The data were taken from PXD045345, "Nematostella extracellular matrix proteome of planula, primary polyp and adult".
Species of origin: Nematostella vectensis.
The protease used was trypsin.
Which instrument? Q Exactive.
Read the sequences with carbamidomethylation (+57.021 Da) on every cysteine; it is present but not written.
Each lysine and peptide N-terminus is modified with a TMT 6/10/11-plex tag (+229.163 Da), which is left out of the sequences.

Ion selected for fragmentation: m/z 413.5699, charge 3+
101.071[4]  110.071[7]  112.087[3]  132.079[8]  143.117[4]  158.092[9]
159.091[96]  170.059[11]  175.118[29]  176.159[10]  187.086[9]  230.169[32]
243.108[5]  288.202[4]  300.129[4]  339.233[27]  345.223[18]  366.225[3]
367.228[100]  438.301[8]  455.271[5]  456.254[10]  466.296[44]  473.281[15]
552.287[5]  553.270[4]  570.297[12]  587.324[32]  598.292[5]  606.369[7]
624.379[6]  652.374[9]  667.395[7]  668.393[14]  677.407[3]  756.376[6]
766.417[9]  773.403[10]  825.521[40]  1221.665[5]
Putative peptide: HVWNQGIR
Probability correct: 99%
Runners-up: none
Modified residues: only the fixed ones | Chemical formula: C53[13C]4H88N17[15N]O13 | Backbone bonds with an ion: 7 of 7 | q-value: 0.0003 | Protein's organism: Nematostella vectensis | Observed mass: 1237.688 Da
Fragment assignments:
101.07,Q immonium
110.07,H immonium
112.09,R-17 immonium
158.09,y1-17
159.09,W immonium
175.12,y1
230.17,whole tag
243.11,int(NQ)
288.20,y2
300.13,int(NQG)
339.23,a1
345.22,y3
367.23,b1
438.30,a2
455.27,y4-18
456.25,y4-17
466.30,b2
473.28,y4
570.30,y5-17
587.32,y5
624.38,a3
652.37,b3
756.38,y6-17
766.42,b4
773.40,y6